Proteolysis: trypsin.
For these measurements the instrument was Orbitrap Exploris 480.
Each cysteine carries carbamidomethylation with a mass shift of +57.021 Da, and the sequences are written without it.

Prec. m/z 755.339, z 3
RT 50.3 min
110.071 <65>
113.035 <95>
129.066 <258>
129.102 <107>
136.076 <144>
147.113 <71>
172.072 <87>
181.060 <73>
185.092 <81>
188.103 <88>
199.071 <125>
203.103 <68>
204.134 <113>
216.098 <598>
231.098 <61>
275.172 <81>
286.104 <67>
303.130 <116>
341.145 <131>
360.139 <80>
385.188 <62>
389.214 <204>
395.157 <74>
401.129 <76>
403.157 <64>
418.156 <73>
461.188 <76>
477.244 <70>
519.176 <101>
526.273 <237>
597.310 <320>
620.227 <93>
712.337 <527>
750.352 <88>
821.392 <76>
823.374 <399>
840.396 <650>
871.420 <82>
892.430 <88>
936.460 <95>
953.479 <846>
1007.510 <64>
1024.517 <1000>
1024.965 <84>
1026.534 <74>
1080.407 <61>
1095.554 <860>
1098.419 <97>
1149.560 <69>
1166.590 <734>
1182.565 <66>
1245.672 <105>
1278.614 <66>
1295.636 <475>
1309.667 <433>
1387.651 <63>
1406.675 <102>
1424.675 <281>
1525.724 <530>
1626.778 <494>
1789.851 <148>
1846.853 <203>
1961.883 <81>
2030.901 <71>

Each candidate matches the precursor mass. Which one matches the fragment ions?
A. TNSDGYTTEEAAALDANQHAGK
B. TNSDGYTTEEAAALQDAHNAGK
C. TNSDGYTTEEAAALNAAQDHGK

B
Ion types: b and y; matched: 21 for A, 25 for B and 20 for C.

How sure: very strong
Ion assignments: y1 (147.113) | y2 (204.134) | y3 (275.172) | y4 (389.214) | y5 (526.273) | y6 (597.310) | y7 (712.337) | y8 (840.396) | y9 (953.479) | y9++ (477.244) | y10 (1024.517) | y11 (1095.554) | y12 (1166.590) | y13 (1295.636) | y14 (1424.675) | y15 (1525.724) | y16 (1626.778) | y17 (1789.851) | y18 (1846.853) | y19 (1961.883) | y20++ (1024.965) | b2 (216.098) | b3 (303.130) | b4 (418.156) | b10 (1098.419) | y1-H2O (129.102) | y8-NH3 (823.374) | y9-NH3 (936.460) | y12-NH3 (1149.560) | y13-NH3 (1278.614) | y14-H2O (1406.675) | y20-H2O (2030.901) | b2-NH3 (199.071) | b3-NH3 (286.104) | b4-NH3 (401.129) | b6-H2O (620.227) | b10-H2O (1080.407) | a2 (188.103) | int(AG) (129.066) | int(TT-H2O) (185.092) | int(TT) (203.103) | int(TE) (231.098) | int(TEE) (360.139) | int(TTEE) (461.188) | imm H (110.071) | imm Y (136.076)